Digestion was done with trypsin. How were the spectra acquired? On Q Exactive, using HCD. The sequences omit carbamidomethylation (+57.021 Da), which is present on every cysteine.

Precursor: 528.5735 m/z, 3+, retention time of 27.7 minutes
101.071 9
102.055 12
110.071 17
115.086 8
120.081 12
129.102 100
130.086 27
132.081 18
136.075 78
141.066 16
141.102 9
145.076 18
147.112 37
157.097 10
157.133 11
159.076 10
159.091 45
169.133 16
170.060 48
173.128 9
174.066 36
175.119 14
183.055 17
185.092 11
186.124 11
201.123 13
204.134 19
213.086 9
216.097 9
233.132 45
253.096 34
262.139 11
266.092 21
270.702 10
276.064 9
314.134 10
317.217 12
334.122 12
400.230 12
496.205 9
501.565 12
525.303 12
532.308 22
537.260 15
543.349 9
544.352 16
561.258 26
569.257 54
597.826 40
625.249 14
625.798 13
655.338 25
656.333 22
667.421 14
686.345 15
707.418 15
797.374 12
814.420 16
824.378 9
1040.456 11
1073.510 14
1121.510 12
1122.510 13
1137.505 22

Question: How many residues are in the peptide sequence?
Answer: 13 residues in total.

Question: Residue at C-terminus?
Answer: That is lysine (K).

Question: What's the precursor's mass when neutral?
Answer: 1582.699 Da, obtained as 3 × (m/z − 1.00728).

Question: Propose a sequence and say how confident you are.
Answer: {"WM(+15.99)IPSEAKESM(+15.99)DK": "99%"}

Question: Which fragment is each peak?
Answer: 129.102 = y1-H2O, 569.257 = y10++, 159.091 = imm(W), 147.112 = y1, 130.086 = y1-NH3, 1137.505 = y10, 537.260 = y10-CH4SO++, 625.249 = y5, 1073.510 = y10-CH4SO, 625.798 = y11++, 102.055 = imm(E), 334.122 = b2, 262.139 = y2, 1040.456 = y9, 314.134 = int. PSE, 824.378 = y7, 496.205 = y4